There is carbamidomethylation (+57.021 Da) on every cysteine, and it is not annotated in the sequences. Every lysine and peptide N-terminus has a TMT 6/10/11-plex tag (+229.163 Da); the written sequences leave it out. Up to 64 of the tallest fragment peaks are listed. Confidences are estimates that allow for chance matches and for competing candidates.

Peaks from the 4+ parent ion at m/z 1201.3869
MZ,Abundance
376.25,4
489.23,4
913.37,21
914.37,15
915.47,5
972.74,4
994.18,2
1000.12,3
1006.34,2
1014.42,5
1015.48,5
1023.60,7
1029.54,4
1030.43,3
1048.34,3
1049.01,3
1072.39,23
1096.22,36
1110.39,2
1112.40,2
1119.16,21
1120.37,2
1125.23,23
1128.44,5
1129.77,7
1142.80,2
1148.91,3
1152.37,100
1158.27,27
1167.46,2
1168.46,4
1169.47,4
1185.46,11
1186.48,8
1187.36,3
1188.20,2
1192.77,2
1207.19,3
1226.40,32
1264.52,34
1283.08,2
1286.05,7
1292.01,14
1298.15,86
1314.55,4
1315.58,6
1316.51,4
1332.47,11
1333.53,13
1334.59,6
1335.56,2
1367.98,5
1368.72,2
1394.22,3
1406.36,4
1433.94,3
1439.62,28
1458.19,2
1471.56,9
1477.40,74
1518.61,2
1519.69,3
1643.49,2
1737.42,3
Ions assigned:
376.25  y1
489.23  y2
913.37  y6
1014.42  y7
1128.44  y8
1185.46  y9
1332.47  y10
1518.61  y12
1110.39  y8-H2O
1167.46  y9-H2O
1168.46  y9-NH3
1314.55  y10-H2O
1226.40  b8-H2O
914.37  y6 M+1
1169.47  y9-NH3 M+1
1186.48  y9 M+1
1519.69  y12 M+1
Proposed peptide: NWYQGDNHNKPMNPLITGVFGATAGAASVFGNTPLDVIK (fairly confident)
Mods: only the fixed ones; Elemental formula: C209[13C]12H340N53[15N]3O61S; Calculated mass: 4801.5259 Da; Mass error: -1.5 ppm; Backbone bonds with an ion: 8 of 38; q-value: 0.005; Protein: Tricarboxylate transport protein, mitochondrial (Slc25a1, Q8JZU2); Location: 207-245; Species: Mus musculus; Measured neutral mass: 4801.518 Da

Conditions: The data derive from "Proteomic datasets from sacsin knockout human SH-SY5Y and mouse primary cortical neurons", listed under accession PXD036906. Sample organism: Mus musculus. The proteins were cleaved with trypsin. MS2 fragmentation method: CID. Fragments were measured at unit resolution, so match them within 0.5 m/z.